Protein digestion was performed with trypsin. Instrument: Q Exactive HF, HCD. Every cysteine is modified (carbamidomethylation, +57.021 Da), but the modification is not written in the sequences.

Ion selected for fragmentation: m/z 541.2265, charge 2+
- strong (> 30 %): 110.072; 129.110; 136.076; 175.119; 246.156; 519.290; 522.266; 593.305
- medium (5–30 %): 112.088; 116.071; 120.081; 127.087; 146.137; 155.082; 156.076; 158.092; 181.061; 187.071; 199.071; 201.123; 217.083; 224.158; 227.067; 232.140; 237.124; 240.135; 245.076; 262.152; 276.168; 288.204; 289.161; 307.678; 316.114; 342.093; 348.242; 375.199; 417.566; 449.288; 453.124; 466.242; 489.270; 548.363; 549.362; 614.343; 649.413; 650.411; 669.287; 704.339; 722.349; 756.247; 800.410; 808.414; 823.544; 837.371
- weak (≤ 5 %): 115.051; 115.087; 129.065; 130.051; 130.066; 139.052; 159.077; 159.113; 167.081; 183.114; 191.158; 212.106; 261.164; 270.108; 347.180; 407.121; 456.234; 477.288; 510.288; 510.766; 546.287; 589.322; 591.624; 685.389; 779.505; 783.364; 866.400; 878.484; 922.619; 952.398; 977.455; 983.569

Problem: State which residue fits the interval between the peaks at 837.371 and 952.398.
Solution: Gap 115.027: aspartate (D), residue mass 115.027.

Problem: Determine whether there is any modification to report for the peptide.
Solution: Nope.

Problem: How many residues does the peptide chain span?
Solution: Length: 9 residues.

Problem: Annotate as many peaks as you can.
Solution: 175.119 = y1; 246.156 = y2; 593.305 = y5; 522.266 = y4; 375.199 = y3; 245.076 = b2; 342.093 = b3-H2O; 158.092 = y1-NH3; 227.067 = b2-H2O; 837.371 = y7; 217.083 = a2; 722.349 = y6; 120.081 = F immonium; 704.339 = y6-H2O; 112.088 = R-NH3 immonium; 316.114 = int. DEA; 952.398 = y8

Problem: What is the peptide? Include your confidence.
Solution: {"EDDEAFEAR": "99%"}